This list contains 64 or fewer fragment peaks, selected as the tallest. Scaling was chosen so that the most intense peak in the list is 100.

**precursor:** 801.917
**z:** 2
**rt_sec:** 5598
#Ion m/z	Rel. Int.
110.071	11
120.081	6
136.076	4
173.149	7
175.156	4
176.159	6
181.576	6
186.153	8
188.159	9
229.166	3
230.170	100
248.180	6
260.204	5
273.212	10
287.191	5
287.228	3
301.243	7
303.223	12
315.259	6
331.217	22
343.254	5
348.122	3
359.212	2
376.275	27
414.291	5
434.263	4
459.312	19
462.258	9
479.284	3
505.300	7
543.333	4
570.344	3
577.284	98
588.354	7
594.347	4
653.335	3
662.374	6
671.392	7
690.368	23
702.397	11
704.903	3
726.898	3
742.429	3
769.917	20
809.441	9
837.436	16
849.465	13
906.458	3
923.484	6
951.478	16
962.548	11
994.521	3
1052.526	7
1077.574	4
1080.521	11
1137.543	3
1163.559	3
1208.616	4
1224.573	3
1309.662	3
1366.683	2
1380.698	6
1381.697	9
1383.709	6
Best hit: [TMT6plex]-TMDIFNEM[Oxidation]K[TMT6plex]
Chance of being right: 0.99
Bond coverage: 8 of 8
Organism: Mus musculus
Annotated peaks: 376.275 y1 | 331.217 b1 | 462.258 b2 | 577.284 b3 | 690.368 b4 | 837.436 b5 | 951.478 b6 | 1080.521 b7 | 459.312 y2-CH4SO | 505.300 y2-H2O | 588.354 y3-CH4SO | 702.397 y4-CH4SO | 849.465 y5-CH4SO | 962.548 y6-CH4SO | 1077.574 y7-CH4SO | 1208.616 y8-CH4SO | 1163.559 b8-CH4SO | 303.223 a1 | 434.263 a2 | 662.374 a4 | 809.441 a5 | 923.484 a6 | 1052.526 a7 | 769.917 parent-CH4SO++ | 120.081 immonium F | 230.170 tag ion
Probably co-isolated: [TMT6plex]-LAEQAERYDEM[Oxidation]VESMK[TMT6plex]/3 at m/z 801.73, with 414.291 b2 | 543.333 b3 | 594.347 y3 | 671.392 b4 | 742.429 b5

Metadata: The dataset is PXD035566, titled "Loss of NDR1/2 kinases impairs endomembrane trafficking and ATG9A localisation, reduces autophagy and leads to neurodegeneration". The sample material stems from Mus musculus. The study asks how loss of the kinases NDR1 and NDR2 in neurons affects brain proteostasis, endocytosis and autophagy. Hippocampi from five neuron-specific Ndr1/2 double knockout mice and five control littermates at postnatal day 20 were TMT 10-plex labelled and analysed for total proteome and phosphoproteome. Only two runs are deposited: one high-pH fraction of the total proteome acquired with two fragmentation methods. Conditions of this sample: strain: C57BL/6J background; material: hippocampus; time: postnatal day 20; extract: total proteome (phospho-enrichment flow-through), high-pH reversed-phase fraction; tmt mix: 5 control and 5 Ndr1/2 double knockout hippocampi; fraction: high-pH fraction 4. Protein digestion was performed with trypsin. Acquisition details: instrument Orbitrap Eclipse, fragmentation HCD.